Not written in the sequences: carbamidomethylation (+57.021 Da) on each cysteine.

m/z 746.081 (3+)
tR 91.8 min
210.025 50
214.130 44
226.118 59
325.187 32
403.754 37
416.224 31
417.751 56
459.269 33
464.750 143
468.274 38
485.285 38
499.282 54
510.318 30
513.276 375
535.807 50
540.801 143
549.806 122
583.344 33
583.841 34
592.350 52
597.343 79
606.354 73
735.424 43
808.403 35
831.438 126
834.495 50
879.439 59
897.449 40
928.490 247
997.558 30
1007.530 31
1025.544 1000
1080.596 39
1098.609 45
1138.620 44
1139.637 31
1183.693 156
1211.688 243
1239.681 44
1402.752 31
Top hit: GRPKAPQVYTIPPPKEQMAK
Probability correct: 0.90
Close rivals: none in contention
Modified residues: none
Stretches of unproven order: G1-R2, P3-A5, P6-Q7, P14-K20
Matched peaks:
m/z 831.438: y7
m/z 416.224: y7^2
m/z 928.490: y8
m/z 464.750: y8^2
m/z 1025.544: y9
m/z 513.276: y9^2
m/z 1138.620: y10
m/z 1239.681: y11
m/z 1402.752: y12
m/z 214.130: b2
m/z 510.318: b5
m/z 735.424: b7
m/z 834.495: b8
m/z 417.751: b8^2
m/z 997.558: b9
m/z 499.282: b9^2
m/z 1098.609: b10
m/z 549.806: b10^2
m/z 1211.688: b11
m/z 606.354: b11^2
m/z 1007.530: y9-18
m/z 1080.596: b10-18
m/z 540.801: b10-18^2
m/z 597.343: b11-18^2
m/z 1183.693: a11
m/z 226.118: internal-PQ
m/z 325.187: internal-PQV

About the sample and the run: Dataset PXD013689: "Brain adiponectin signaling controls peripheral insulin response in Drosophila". The sample analysed here came from Drosophila melanogaster. Digestion was done with trypsin. The data come from Q Exactive.